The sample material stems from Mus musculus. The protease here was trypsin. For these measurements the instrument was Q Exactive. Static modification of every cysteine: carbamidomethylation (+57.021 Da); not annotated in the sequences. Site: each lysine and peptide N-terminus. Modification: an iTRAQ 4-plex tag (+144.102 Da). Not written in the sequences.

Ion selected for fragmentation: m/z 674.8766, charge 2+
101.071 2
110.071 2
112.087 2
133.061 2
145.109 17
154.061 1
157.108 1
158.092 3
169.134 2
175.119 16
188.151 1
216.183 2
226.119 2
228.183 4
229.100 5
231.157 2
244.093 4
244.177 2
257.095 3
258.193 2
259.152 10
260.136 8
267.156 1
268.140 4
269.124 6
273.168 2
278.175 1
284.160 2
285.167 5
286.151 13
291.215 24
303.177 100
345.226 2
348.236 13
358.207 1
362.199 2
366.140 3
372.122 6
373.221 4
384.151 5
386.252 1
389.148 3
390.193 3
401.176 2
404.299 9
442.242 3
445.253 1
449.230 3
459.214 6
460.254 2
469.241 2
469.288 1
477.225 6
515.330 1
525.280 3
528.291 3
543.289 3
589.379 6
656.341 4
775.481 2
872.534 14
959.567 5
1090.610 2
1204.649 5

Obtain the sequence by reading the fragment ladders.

Precursor (2+) at m/z 674.8766: neutral mass 1347.739 Da.

In the y series, reading runs from the C-terminus and begins at water plus a proton (19.018):
y1 291.215: +272.197 = K(+144.10)
y2 404.299: +113.084 = L/I
y4 589.379: +185.080 = possibly A + N, or G + Q
y6 775.481: +186.102 = possibly S + V
y7 872.534: +97.053 = P
y8 959.567: +87.033 = S
y9 1090.610: +131.043 = M
Last y ion to MH+: 258.14 = N with the terminal +144.10

b ladder, read from the N-terminal end, beginning with a proton (1.007):
b1 259.152: +258.145 = N with the terminal +144.10
b2 390.193: +131.041 = M
b3 477.225: +87.032 = S

Sequence with mass gaps: NMSP[186.102 Da][185.080 Da]LK. L stands for leucine or isoleucine, which have the same mass.

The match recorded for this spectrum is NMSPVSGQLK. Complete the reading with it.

VS weighs 186.100, for the gap of 186.102.
GQ weighs 185.080, for the gap of 185.080.
The whole peptide comes to 1347.742 Da, against 1347.739 measured.

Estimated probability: 99%
Peak labels:
291.215: y1
404.299: y2
589.379: y4
775.481: y6
872.534: y7
959.567: y8
1090.610: y9
259.152: b1
390.193: b2
477.225: b3
515.330: y3-NH3
459.214: b3-H2O
231.157: a1
362.199: a2
449.230: a3
284.160: int SPV
469.241: int PVSGQ
101.071: imm. Q
145.109: intact tag